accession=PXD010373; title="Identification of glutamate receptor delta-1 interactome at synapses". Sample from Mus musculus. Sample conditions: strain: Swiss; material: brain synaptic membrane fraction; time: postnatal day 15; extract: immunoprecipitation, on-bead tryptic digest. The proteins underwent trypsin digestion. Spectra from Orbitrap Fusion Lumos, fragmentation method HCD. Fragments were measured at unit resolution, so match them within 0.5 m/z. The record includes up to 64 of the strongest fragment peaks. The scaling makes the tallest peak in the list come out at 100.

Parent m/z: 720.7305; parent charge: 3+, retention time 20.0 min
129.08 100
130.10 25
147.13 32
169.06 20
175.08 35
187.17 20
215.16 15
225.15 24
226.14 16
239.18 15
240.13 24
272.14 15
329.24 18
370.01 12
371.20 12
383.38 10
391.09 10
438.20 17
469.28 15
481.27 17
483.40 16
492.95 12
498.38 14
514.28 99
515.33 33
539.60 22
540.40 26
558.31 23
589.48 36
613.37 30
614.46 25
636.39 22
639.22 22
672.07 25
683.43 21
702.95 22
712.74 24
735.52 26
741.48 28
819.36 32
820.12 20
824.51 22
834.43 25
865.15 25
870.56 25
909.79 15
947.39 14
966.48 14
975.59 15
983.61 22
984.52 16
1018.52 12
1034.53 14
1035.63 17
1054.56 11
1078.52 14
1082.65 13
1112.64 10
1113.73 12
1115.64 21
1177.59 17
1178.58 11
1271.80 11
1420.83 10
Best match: LKEHDQDVLVLEKVPAGNR (confidence 98%)
Precursor error: -0.1 ppm
Explained intensity: 32%
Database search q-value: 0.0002
Protein's organism: Mus musculus
Measured neutral mass: 2159.170 Da
Order not shown by the fragments: L1-L9, P15-N18
Marked peaks: [(175.08, "y_1"), (225.15, "b_2-NH3"), (272.14, "y_2-NH3"), (483.40, "b_8²⁺ or y_9-H2O²⁺"), (514.28, "y_5"), (515.33, "y_5 13C"), (589.48, "b_10²⁺"), (613.37, "y_6"), (741.48, "y_7"), (870.56, "y_8"), (947.39, "b_8-H2O"), (983.61, "y_9"), (984.52, "y_9 13C"), (1078.52, "b_9"), (1082.65, "y_10"), (1177.59, "b_10"), (1178.58, "b_10 13C")]